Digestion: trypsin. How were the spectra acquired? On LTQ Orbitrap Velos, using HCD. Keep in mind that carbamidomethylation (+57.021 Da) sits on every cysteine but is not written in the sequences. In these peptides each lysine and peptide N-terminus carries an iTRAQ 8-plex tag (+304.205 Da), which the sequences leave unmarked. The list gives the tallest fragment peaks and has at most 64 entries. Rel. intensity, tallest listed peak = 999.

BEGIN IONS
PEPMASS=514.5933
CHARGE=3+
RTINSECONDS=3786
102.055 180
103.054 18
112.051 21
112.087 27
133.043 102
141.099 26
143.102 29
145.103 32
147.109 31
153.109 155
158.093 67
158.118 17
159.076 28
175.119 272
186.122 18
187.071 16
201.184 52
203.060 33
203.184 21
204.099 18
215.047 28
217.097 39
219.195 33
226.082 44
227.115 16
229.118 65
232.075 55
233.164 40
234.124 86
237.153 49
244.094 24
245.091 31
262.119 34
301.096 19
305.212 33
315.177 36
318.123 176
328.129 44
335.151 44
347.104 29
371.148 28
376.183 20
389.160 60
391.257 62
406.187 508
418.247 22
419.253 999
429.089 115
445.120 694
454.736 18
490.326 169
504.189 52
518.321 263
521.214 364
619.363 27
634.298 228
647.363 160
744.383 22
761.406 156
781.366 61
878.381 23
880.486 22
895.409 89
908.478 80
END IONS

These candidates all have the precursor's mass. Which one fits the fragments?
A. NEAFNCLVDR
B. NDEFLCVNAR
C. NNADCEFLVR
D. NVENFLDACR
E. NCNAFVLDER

Best fit: D
How many b and y ions does each candidate match? 2 for A, 2 for B, 2 for C, 12 for D and 2 for E.

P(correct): 99%
Peaks accounted for:
102.055	E immonium
112.087	R-17 immonium
133.043	C(cam) immonium
158.093	y1-17
159.076	internal DA-28
175.119	y1
187.071	internal DA
226.082	internal EN-18
229.118	internal VE
232.075	internal AC
234.124	internal NF-28
244.094	internal EN
262.119	internal NF
305.212	whole tag
318.123	y2-17
335.151	y2
347.104	internal DAC
376.183	internal FLD
389.160	y3-17
391.257	a1
406.187	y3
419.253	b1
490.326	a2
504.189	y4-17
518.321	b2
521.214	y4
634.298	y5
647.363	b3
744.383	b4-17
761.406	b4
781.366	y6
878.381	y7-17
880.486	a5
895.409	y7
908.478	b5